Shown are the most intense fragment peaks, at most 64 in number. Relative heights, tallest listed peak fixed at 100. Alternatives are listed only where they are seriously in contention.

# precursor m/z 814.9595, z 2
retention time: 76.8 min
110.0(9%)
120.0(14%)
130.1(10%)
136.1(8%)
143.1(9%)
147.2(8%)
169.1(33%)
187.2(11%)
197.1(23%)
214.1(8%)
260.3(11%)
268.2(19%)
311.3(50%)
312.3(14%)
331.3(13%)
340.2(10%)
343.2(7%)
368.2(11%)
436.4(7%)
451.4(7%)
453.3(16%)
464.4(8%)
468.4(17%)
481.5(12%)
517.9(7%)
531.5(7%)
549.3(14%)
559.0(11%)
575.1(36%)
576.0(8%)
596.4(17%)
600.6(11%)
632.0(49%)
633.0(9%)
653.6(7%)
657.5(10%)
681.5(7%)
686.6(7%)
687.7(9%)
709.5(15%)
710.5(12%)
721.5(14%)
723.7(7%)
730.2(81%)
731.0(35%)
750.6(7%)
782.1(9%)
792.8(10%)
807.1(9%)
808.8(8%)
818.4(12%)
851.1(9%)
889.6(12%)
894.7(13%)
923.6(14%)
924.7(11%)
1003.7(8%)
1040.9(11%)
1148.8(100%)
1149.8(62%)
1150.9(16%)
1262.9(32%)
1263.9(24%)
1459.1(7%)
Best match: GLPVNPQDVLQHALK
How sure: near certain
Modifications: none | Share of listed intensity explained: 53% | Source protein: Uncharacterized protein (TGME49_246720, A0A125YIW9) | Residues: 268-282 | Neutral mass: 1627.904 Da | Residues whose order the peaks leave open: G1-L2, P6-Q7, D8-V9
What each peak is: immonium H = 110.0, y1-NH3 = 130.1, a2 = 143.1, y1 = 147.2, y2 = 260.3, b3 = 268.2, y3 = 331.3, y4-NH3 = 451.4, a5 = 453.3, b5-NH3 = 464.4, y4 = 468.4, b5 = 481.5, y10(2+) = 575.1, y5 = 596.4, y11(2+) = 632.0, y12(2+) = 681.5, y6 = 709.5, y13(2+) = 730.2, y8 = 923.6, y10 = 1148.8, y10 M+1 = 1149.8, y11 = 1262.9, y11 M+1 = 1263.9

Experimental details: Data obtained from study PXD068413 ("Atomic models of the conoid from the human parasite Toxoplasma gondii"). Source organism: Toxoplasma gondii. Cryo-EM structures of the Toxoplasma gondii conoid complexes were determined and conoid proteins identified. Proteomics of isolated conoid preparations (gel-separated, pooled sections) supported protein identification; a single run is deposited. Proteins were digested with trypsin. The peptides were measured on Orbitrap Eclipse. Fragments were measured at unit resolution, so match them within 0.5 m/z.